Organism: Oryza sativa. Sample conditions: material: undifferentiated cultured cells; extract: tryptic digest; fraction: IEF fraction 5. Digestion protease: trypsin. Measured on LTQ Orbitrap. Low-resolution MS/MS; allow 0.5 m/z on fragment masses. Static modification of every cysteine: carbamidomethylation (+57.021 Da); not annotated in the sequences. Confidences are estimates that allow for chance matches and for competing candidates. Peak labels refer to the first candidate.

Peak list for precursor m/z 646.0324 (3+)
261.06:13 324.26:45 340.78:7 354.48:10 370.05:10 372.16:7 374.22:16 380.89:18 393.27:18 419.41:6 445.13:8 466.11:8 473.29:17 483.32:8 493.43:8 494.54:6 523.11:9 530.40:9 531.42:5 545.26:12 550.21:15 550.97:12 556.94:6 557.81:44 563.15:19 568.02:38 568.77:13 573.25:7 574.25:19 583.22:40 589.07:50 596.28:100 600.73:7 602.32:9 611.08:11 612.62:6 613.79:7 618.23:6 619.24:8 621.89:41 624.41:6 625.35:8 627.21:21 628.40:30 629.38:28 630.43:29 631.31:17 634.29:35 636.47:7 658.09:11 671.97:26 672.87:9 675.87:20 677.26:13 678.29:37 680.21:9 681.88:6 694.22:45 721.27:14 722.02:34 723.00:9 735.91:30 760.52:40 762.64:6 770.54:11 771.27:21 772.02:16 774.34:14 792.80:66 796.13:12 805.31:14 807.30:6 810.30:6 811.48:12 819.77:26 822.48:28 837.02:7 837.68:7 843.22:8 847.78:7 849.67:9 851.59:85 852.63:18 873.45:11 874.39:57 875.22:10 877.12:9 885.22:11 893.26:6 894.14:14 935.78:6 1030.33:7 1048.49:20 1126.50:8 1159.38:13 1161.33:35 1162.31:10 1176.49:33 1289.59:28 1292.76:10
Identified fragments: 792.80 = y14++ | 874.39 = y15++ | 589.07 = b11++ | 694.22 = b6 | 557.81 = y10++ | 621.89 = y11++ | 760.52 = y6 | 583.22 = y15+++ | 678.29 = y12++ | 1176.49 = b11 | 735.91 = y13++ | 1289.59 = b12 | 822.48 = b7 | 563.15 = b5-H2O | 380.89 = y6++ | 550.21 = y4 | 805.31 = b7-NH3 | 677.26 = b6-NH3 | 873.45 = y7 | 466.11 = b4 | 636.47 = b12-H2O++
Interpretation: STYNDIKPGSIIPYLVR - confident, 99%
Modified residues: none
Theoretical neutral mass: 1935.0466 Da
Precursor error: +14.9 ppm
Matched intensity: 35%
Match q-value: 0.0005
Measured neutral mass: 1935.075 Da